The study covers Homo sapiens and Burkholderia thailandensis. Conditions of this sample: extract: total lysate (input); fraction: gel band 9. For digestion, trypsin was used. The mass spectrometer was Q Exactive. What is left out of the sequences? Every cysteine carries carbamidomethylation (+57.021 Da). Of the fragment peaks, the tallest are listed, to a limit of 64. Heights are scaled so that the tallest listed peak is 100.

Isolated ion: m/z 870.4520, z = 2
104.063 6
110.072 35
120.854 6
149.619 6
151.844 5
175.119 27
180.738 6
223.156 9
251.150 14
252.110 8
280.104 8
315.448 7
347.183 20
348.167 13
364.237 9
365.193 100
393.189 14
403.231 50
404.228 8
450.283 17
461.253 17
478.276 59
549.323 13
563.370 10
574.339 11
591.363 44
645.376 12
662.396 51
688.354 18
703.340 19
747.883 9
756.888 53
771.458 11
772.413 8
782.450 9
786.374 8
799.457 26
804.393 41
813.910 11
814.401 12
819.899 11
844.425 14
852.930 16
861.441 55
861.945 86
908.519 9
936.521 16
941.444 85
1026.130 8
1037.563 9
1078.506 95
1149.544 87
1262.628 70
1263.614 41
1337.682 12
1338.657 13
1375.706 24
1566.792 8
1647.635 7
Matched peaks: imm H at 110.072, y1 at 175.119, int HL-CO at 223.156, int HL at 251.150, int NH at 252.110, b3-H2O at 347.183, b3-NH3 at 348.167, int HLL at 364.237, b3 at 365.193, y3 at 403.231, a4 at 450.283, b4-NH3 at 461.253, b4 at 478.276, a5 at 563.370, b5-NH3 at 574.339, b5 at 591.363, b6-NH3 at 645.376, b6 at 662.396, y12++ at 688.354, y6 at 703.340, y13-H2O++ at 747.883, y13++ at 756.888, y7-H2O at 786.374, b7 at 799.457, y7 at 804.393, y14++ at 813.910, precursor-H2O++ at 861.441, precursor-NH3++ at 861.945, a8 at 908.519, b8 at 936.521, y8 at 941.444, b9 at 1037.563, y9 at 1078.506, y10 at 1149.544, y11 at 1262.628, b12 at 1337.682, y12 at 1375.706
Putative IDs:
#1 LNHLLAHHTGQDVER, very high, 99%
Modifications: none
Chemical formula: C74H118N26O23
Precursor error: +1.8 ppm
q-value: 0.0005
Source protein: ATP-dependent Clp protease proteolytic subunit (clpP, Q2SWQ6)
Residues: 163-177
Precursor neutral mass: 1738.889 Da
Stretches of unproven order: G10-D12, V13-E14